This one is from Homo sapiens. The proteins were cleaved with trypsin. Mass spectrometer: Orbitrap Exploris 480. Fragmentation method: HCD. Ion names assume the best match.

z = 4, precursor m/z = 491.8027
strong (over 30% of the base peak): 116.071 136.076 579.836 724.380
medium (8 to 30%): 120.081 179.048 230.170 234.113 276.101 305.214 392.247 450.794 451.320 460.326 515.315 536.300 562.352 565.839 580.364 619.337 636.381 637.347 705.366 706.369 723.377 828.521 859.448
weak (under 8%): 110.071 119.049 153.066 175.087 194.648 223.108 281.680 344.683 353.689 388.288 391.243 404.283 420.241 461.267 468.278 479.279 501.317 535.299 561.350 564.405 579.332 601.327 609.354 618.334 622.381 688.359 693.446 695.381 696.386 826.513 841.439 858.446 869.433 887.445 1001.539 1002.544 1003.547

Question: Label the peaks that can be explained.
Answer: 136.076 is imm Y, 281.680 is y2-18^2+, 305.214 is cleaved tag, 450.794 is b2^2+, 451.320 is y1, 468.278 is b1, 515.315 is b3^2+, 562.352 is y2-18, 579.836 is b4^2+, 580.364 is y2, 636.381 is b5^2+, 693.446 is y3

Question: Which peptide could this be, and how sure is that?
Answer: (+304.21)-YK(+304.21)EELIEK(+304.21)
P(correct): 99%

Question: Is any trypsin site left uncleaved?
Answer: The chain stayed uncut after K2, which makes 1.

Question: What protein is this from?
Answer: Ribosomal protein uL24-like (RPL26L1, Q9UNX3), residues 135 to 142.

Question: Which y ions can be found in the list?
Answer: y1, y2 and y3.